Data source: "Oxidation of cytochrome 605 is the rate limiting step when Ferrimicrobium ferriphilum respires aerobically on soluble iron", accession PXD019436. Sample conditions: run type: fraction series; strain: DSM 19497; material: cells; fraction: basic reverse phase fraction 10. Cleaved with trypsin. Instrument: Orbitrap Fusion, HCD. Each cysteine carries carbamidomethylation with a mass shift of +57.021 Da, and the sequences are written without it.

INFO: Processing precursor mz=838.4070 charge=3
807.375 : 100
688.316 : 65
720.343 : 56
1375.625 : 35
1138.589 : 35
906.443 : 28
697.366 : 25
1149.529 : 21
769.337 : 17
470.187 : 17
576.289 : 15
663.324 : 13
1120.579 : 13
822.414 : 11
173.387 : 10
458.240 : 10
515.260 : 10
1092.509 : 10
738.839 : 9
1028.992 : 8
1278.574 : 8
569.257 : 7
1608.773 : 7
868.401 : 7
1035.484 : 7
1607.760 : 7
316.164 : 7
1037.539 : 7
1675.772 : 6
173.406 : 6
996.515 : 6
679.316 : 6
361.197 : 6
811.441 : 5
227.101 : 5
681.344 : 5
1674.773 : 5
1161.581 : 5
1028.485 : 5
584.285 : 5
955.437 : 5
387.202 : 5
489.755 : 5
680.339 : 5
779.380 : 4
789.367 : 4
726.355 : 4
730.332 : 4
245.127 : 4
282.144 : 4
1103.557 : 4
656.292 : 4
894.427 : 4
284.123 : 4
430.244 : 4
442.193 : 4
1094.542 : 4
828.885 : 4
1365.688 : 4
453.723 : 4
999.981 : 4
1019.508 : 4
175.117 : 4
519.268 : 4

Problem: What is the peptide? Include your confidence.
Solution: AAPFAGPNLPTTPEGGEVSGSGSAWR
Confidence: confident

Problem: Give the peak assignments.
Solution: 175.12 [y(1)] | 361.20 [y(2)] | 519.27 [y(4)] | 576.29 [y(5)] | 663.32 [y(6)] | 720.34 [y(7)] | 807.38 [y(8)] | 906.44 [y(9)] | 453.72 [y(9)++] | 1035.48 [y(10)] | 1092.51 [y(11)] | 1149.53 [y(12)] | 1278.57 [y(13)] | 1375.63 [y(14)] | 688.32 [y(14)++] | 738.84 [y(15)++] | 789.37 [y(16)++] | 1674.77 [y(17)] | 894.43 [y(18)++] | 999.98 [y(20)++] | 1028.49 [y(21)++] | 387.20 [b(4)] | 458.24 [b(5)] | 515.26 [b(6)] | 726.36 [b(8)] | 1037.54 [b(11)] | 1138.59 [b(12)] | 1607.76 [b(17)] | 679.32 [y(14)-H2O++] | 730.33 [y(15)-NH3++] | 828.89 [y(17)-H2O++] | 822.41 [b(9)-NH3] | 1120.58 [b(12)-H2O] | 430.24 [a(5)] | 227.10 [PE internal] | 245.13 [PF internal] | 284.12 [PEG internal] | 316.16 [APF internal] | 470.19 [PEGGE internal] | 569.26 [PEGGEV internal] | 584.29 [PFAGPN internal] | 1028.99 [y(21)++ M+1] | 1608.77 [b(17) M+1] | 1675.77 [y(17) M+1]

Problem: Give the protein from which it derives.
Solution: Oligopeptide transport system permease protein OppC (oppC2, A0A0D8FYW6), residues 16 to 41.

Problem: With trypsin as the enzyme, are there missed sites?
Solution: Zero.